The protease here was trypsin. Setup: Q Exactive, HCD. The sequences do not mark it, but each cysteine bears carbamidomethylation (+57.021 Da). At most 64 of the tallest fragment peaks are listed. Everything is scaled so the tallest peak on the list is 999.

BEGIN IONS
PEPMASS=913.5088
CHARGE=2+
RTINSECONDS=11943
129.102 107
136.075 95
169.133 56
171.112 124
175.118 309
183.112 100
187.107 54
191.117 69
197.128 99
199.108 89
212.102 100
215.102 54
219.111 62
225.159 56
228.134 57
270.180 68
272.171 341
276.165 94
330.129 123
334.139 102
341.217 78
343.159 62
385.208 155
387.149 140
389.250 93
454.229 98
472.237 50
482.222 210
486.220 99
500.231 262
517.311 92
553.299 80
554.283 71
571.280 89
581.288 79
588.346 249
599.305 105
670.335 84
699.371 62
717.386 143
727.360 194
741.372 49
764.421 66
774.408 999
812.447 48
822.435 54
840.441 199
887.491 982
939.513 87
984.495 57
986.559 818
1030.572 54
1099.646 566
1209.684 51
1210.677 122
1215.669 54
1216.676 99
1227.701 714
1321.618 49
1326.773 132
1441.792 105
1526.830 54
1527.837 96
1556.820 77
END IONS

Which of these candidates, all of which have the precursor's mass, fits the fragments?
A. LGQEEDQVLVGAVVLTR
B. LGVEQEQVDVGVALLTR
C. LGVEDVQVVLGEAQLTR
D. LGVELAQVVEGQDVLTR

Choose C, LGVEDVQVVLGEAQLTR.

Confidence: strong
Peaks accounted for: 171.11 b2 | 175.12 y1 | 187.11 int. DV-28 | 215.10 int. DV | 228.13 int. VQ | 270.18 b3 | 276.17 y2 | 343.16 int. DVQ | 389.25 y3 | 517.31 y4 | 588.35 y5 | 699.37 y6-18 | 717.39 y6 | 741.37 b7 | 774.41 y7 | 812.45 a8 | 822.44 b8-18 | 840.44 b8 | 887.49 y8 | 939.51 b9 | 986.56 y9 | 1556.82 y14